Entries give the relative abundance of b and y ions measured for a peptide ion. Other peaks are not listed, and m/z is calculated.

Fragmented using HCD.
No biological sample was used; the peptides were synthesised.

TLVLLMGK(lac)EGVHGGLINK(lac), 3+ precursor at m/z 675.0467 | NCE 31
* {110.071, 33} "y1++"
* {167.092, 16} "y2++"
* {215.139, 1000} "b2"
* {314.207, 521} "b3"
* {427.292, 204} "b4"
* {540.376, 51} "b5"
* {548.293, 6} "y10++"
* {648.351, 36} "y11++"
* {671.416, 7} "b6"
* {676.862, 480} "y12++"
* {742.382, 558} "y13++"
* {798.924, 245} "y14++"
* {855.466, 265} "y15++"
* {905.001, 67} "y16++"
* {909.515, 3} "y8"
* {1095.579, 127} "y10"
* {1295.695, 42} "y11"
* {1352.717, 122} "y12"
* {1483.757, 52} "y13"
* {1596.841, 3} "y14"

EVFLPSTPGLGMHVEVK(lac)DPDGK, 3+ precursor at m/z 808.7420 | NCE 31
* {147.113, 118} "y1"
* {204.134, 260} "y2"
* {229.118, 842} "b2"
* {266.124, 5} "y5++"
* {319.161, 52} "y3"
* {366.182, 6} "y6++"
* {376.187, 526} "b3"
* {416.214, 1000} "y4"
* {489.271, 67} "b4"
* {531.241, 98} "y5"
* {586.324, 2} "b5"
* {731.357, 123} "y6"
* {774.403, 2} "b7"
* {777.385, 36} "y14++"
* {797.900, 14} "b15++"
* {825.911, 324} "y15++"
* {830.425, 69} "y7"
* {847.435, 24} "b16++"
* {876.435, 45} "y16++"
* {919.951, 10} "y17++"
* {959.468, 174} "y8"
* {968.478, 607} "y18++"
* {1025.020, 17} "y19++"
* {1058.536, 78} "y9"
* {1098.554, 42} "y20++"
* {1098.583, 42} "b11"
* {1195.595, 78} "y10"
* {1326.636, 12} "y11"
* {1383.657, 55} "y12"
* {1496.741, 14} "y13"
* {1553.763, 22} "y14"
* {1650.816, 14} "y15"

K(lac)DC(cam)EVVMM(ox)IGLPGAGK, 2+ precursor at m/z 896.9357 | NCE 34
* {147.113, 67} "y1"
* {204.134, 116} "y2"
* {275.171, 54} "y3"
* {316.150, 209} "b2"
* {332.193, 73} "y4"
* {429.246, 1000} "y5"
* {542.330, 90} "y6"
* {599.351, 120} "y7"
* {712.435, 87} "y8"
* {859.471, 62} "y9"
* {990.511, 100} "y10"
* {1089.579, 78} "y11"
* {1188.648, 34} "y12"

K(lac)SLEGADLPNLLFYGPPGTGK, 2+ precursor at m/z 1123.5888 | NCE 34
* {147.113, 27} "y1"
* {204.134, 28} "y2"
* {288.155, 243} "b2"
* {305.182, 45} "y3"
* {362.203, 47} "y4"
* {401.239, 329} "b3"
* {459.256, 225} "y5"
* {530.282, 91} "b4"
* {556.309, 1000} "y6"
* {613.330, 684} "y7"
* {658.341, 48} "b6"
* {773.368, 60} "b7"
* {776.394, 347} "y8"
* {923.462, 266} "y9"
* {923.473, 266} "y18++"
* {1036.546, 116} "y10"
* {1149.630, 46} "y11"
* {1210.631, 19} "b11"
* {1263.673, 17} "y12"
* {1360.726, 366} "y13"
* {1473.810, 34} "y14"
* {1588.837, 25} "y15"
* {1716.896, 36} "y17"

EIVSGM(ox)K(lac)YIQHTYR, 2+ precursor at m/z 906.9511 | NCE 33
* {175.119, 236} "y1"
* {243.134, 807} "b2"
* {338.182, 232} "y2"
* {342.202, 98} "b3"
* {429.234, 29} "b4"
* {439.230, 398} "y3"
* {486.256, 33} "b5"
* {490.751, 17} "y7++"
* {576.289, 647} "y4"
* {590.809, 103} "y8++"
* {633.291, 22} "b6"
* {664.327, 53} "y9++"
* {692.838, 75} "y10++"
* {704.347, 1000} "y5"
* {736.354, 182} "y11++"
* {785.888, 112} "y12++"
* {817.432, 640} "y6"
* {833.407, 49} "b7"
* {980.495, 761} "y7"
* {1180.611, 470} "y8"
* {1237.613, 29} "b10"
* {1327.646, 56} "y9"
* {1384.668, 133} "y10"
* {1471.700, 308} "y11"
* {1570.768, 50} "y12"

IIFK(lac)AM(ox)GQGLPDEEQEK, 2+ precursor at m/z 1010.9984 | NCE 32
* {147.113, 331} "y1"
* {227.175, 333} "b2"
* {276.155, 68} "y2"
* {374.244, 101} "b3"
* {533.257, 127} "y4"
* {574.360, 49} "b4"
* {645.397, 84} "b5"
* {662.299, 42} "y5"
* {680.352, 15} "b12++"
* {777.326, 133} "y6"
* {792.432, 126} "b6"
* {809.395, 15} "b14++"
* {824.380, 144} "y14++"
* {874.379, 1000} "y7"
* {897.914, 120} "y15++"
* {987.463, 74} "y8"
* {1034.534, 24} "b9"
* {1044.484, 357} "y9"
* {1229.564, 247} "y11"
* {1359.698, 49} "b12"
* {1376.600, 165} "y12"
* {1447.637, 240} "y13"

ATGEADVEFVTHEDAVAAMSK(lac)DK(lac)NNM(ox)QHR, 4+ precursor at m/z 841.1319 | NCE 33
* {173.092, 840} "b2"
* {175.119, 1000} "y1"
* {230.114, 161} "b3"
* {312.178, 513} "y2"
* {359.156, 242} "b4"
* {440.236, 338} "y3"
* {444.210, 112} "y9+++"
* {508.241, 435} "y7++"
* {644.289, 125} "b7"
* {665.812, 250} "y9++"
* {701.315, 466} "y5"
* {709.328, 534} "y10++"
* {748.004, 256} "y18+++"
* {781.687, 178} "y19+++"
* {810.367, 376} "y12++"
* {815.358, 554} "y6"
* {845.885, 187} "y13++"
* {863.732, 290} "y21+++"
* {906.746, 177} "y22+++"
* {907.416, 295} "b18++"
* {930.938, 145} "y15++"
* {978.112, 275} "y24+++"
* {988.452, 317} "y16++"
* {1001.791, 227} "y25+++"
* {1015.474, 380} "y7"
* {1016.452, 241} "b20++"
* {1052.973, 211} "y17++"
* {1121.502, 391} "y18++"
* {1130.501, 547} "y8"
* {1172.026, 436} "y19++"
* {1221.560, 325} "y20++"
* {1330.617, 199} "y9"
* {1359.616, 173} "y22++"
* {1417.649, 563} "y10"
* {1548.689, 145} "y11"

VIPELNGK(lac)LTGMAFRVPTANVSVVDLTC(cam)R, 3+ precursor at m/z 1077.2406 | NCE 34
* {175.119, 260} "y1"
* {213.160, 312} "b2"
* {310.213, 55} "b3"
* {439.255, 100} "b4"
* {1047.035, 201} "y19++"
* {1282.670, 249} "y23++"
* {1396.750, 1000} "b13"
* {1397.762, 766} "b26++"

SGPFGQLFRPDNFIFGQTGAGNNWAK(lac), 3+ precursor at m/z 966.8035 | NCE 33
* {110.071, 97} "y1++"
* {145.061, 82} "b2"
* {242.114, 587} "b3"
* {389.182, 439} "b4"
* {446.203, 409} "b5"
* {574.262, 259} "b6"
* {658.823, 183} "b12++"
* {687.346, 188} "b7"
* {718.352, 156} "y13++"
* {732.357, 697} "b13++"
* {834.414, 166} "b8"
* {990.516, 1000} "b9"
* {1202.595, 346} "b11"
* {1227.104, 211} "y21++"
* {1316.638, 406} "b12"
* {1435.696, 242} "y13"
* {1463.707, 347} "b13"

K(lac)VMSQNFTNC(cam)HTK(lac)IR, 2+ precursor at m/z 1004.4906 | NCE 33
* {175.119, 345} "y1"
* {288.203, 200} "y2"
* {300.192, 1000} "b2"
* {431.232, 335} "b3"
* {488.319, 335} "y3"
* {518.264, 66} "b4"
* {589.367, 335} "y4"
* {726.426, 278} "y5"

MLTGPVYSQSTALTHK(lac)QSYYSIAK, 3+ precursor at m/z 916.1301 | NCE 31
* {147.113, 519} "y1"
* {218.150, 919} "y2"
* {245.132, 1000} "b2"
* {331.234, 135} "y3"
* {346.180, 439} "b3"
* {403.201, 110} "b4"
* {418.266, 410} "y4"
* {480.245, 43} "y8++"
* {500.254, 132} "b5"
* {581.329, 330} "y5"
* {599.322, 153} "b6"
* {648.833, 81} "y10++"
* {699.357, 139} "y11++"
* {755.899, 41} "y12++"
* {762.385, 50} "b7"
* {791.417, 65} "y13++"
* {831.425, 191} "y7"
* {841.941, 43} "y14++"
* {849.417, 6} "b8"
* {885.457, 214} "y15++"
* {894.453, 71} "b16++"
* {949.486, 295} "y16++"
* {958.483, 41} "b17++"
* {959.483, 240} "y8"
* {993.002, 993} "y17++"
* {1064.508, 22} "b10"
* {1074.534, 937} "y18++"
* {1124.068, 23} "y19++"
* {1159.599, 158} "y9"
* {1165.062, 82} "b20++"
* {1165.556, 10} "b11"
* {1172.595, 323} "y20++"
* {1201.105, 314} "y21++"
* {1251.629, 274} "y22++"
* {1296.658, 192} "y10"
* {1308.171, 5} "y23++"
* {1397.706, 215} "y11"
* {1510.790, 130} "y12"
* {1581.827, 116} "y13"
* {1682.875, 22} "y14"
* {1769.907, 65} "y15"